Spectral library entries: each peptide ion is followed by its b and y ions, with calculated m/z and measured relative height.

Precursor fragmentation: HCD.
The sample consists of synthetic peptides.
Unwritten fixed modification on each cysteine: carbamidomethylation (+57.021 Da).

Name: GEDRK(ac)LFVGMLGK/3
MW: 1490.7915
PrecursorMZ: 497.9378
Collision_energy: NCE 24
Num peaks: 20
147.113 5 y1
187.071 7 b2
204.134 13 y2
302.678 9 y6++
314.656 7 b5++
317.218 13 y3
371.198 26 b6++
376.212 6 y7++
444.732 27 b7++
448.259 9 y4
505.280 100 y5
588.298 3 b10++
604.349 73 y6
628.305 16 b5
653.371 44 y11++
741.389 36 b6
751.417 55 y7
864.501 3 y8
888.457 32 b7
987.526 2 b8

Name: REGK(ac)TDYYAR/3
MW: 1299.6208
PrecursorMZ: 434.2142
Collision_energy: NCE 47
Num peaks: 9
175.119 100 y1
246.156 45 y2
286.151 17 b2
343.172 61 b3
409.219 45 y3
513.278 19 b4
572.283 28 y4
687.310 7 y5
729.353 12 b6

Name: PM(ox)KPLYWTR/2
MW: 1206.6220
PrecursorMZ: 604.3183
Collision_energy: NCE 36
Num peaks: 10
175.119 9 y1
245.095 23 b2
276.167 2 y2
373.190 2 b3
418.227 2 y6++
462.246 7 y3
625.309 5 y4
738.393 4 y5
835.446 100 y6
963.541 30 y7

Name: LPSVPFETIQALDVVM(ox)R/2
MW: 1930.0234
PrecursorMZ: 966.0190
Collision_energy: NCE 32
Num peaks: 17
175.119 7 y1
211.144 38 b2
298.176 100 b3
397.245 49 b4
421.223 6 y3
520.291 32 y4
635.318 15 y5
748.402 21 y6
767.900 25 y13++
817.435 4 y14++
819.439 17 y7
947.498 42 y8
1060.582 17 y9
1161.630 25 y10
1290.672 6 y11
1437.741 4 y12
1534.793 78 y13

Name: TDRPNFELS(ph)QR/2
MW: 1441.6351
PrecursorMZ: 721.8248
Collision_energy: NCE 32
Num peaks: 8
175.119 80 y1
217.082 16 b2
303.178 69 y2
373.183 100 b3
584.279 13 b5
731.347 12 b6
860.390 67 b7
973.474 61 b8

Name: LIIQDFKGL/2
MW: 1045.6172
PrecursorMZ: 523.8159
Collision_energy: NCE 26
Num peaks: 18
132.102 2 y1
189.123 5 y2
227.175 58 b2
317.218 7 y3
340.259 6 b3
354.190 2 y6++
410.732 42 y7++
464.287 8 y4
467.274 4 y8++
468.318 2 b4
579.314 24 y5
583.345 2 b5
707.372 37 y6
730.413 2 b6
820.456 100 y7
858.508 1 b7
915.530 2 b8
933.540 8 y8

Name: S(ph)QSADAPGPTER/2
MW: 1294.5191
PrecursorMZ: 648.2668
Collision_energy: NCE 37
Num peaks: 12
175.119 10 y1
296.064 4 b2
304.162 2 y2
328.672 6 y6++
383.096 2 b3
502.262 7 y4
559.283 13 y5
656.336 100 y6
727.373 55 y7
842.400 29 y8
913.437 19 y9
1000.469 17 y10

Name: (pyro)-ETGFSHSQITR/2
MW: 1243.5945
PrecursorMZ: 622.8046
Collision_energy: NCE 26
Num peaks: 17
175.119 21 y1
276.167 27 y2
371.204 38 y6++
414.720 45 y7++
417.177 10 b4
488.254 11 y8++
504.209 10 b5
516.765 19 y9++
517.309 21 y4
604.341 100 y5
641.268 37 b6
728.300 16 b7
741.400 56 y6
828.432 44 y7
856.358 16 b8
969.442 22 b9
1070.490 8 b10

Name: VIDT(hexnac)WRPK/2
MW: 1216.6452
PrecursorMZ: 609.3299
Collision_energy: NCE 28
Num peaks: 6
213.160 100 b2
244.166 38 y2
328.187 28 b3
400.267 10 y3
586.346 32 y4
1005.500 97 y6

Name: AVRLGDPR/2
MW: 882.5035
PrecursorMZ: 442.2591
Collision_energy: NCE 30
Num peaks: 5
171.113 1 b2
175.119 12 y1
272.172 100 y2
327.214 3 b3
612.346 91 b6

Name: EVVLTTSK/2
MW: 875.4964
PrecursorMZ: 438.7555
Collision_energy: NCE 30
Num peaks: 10
147.113 30 y1
229.118 19 b2
234.145 33 y2
275.166 2 y5++
324.700 6 y6++
335.193 37 y3
436.240 100 y4
549.324 98 y5
648.393 83 y6
747.461 2 y7

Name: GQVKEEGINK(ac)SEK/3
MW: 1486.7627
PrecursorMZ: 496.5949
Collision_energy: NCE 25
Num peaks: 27
147.113 4 y1
186.087 29 b2
267.150 2 y4++
276.155 3 y2
285.156 10 b3
324.172 17 y5++
336.172 2 b6++
363.187 13 y3
364.682 3 b7++
380.714 6 y6++
409.224 3 y7++
421.224 1 b8++
478.246 1 b9++
533.293 19 y4
542.293 2 b5
563.299 5 b10++
602.314 25 y10++
647.336 100 y5
651.849 91 y11++
671.336 6 b6
728.357 58 b7
760.420 5 y6
817.441 7 y7
841.441 9 b8
946.484 2 y8
955.484 1 b9
1075.527 4 y9